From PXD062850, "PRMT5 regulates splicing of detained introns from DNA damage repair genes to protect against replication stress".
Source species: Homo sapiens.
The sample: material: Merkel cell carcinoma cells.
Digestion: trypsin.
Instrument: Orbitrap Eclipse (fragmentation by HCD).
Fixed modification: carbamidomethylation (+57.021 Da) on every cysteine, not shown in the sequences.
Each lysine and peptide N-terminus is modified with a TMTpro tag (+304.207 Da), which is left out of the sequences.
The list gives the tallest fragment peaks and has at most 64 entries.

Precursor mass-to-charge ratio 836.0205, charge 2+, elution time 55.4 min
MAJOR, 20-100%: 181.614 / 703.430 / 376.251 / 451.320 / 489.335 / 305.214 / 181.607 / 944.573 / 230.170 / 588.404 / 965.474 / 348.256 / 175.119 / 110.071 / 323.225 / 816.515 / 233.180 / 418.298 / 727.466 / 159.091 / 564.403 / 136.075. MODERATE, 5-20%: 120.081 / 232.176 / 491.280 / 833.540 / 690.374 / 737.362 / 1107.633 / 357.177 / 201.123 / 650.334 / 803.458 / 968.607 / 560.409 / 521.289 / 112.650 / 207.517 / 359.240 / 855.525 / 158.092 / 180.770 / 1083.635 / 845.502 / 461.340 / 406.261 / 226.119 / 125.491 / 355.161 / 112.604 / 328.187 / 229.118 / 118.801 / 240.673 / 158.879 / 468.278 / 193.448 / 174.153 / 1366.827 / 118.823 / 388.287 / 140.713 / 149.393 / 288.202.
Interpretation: ALVDLQYIK
P(correct): 99%
Runners-up: none
Precursor mass error: +0.0 ppm; Explained intensity: 50%; Protein match: Metal transporter CNNM4 (CNNM4, Q6P4Q7); Position in protein: 702-710; Stretches of unproven order: none
Peak labels: y1 +K (451.32), y2 +I (564.40), y3 +Y (727.47), y4 +Q (855.53), y5 +L (968.61), y6 +D (1083.64), b1 +A (376.25), b2 +L (489.34), b3 +V (588.40), b4 +D (703.43), b5 +L (816.52), b6 +Q (944.57), b7 +Y (1107.63), a1 (348.26), a2 (461.34), a3 (560.41), int DL-CO (201.12), int DL (229.12), int LVD (328.19), int DLQ (357.18), imm. Y (136.08), intact tag (305.21)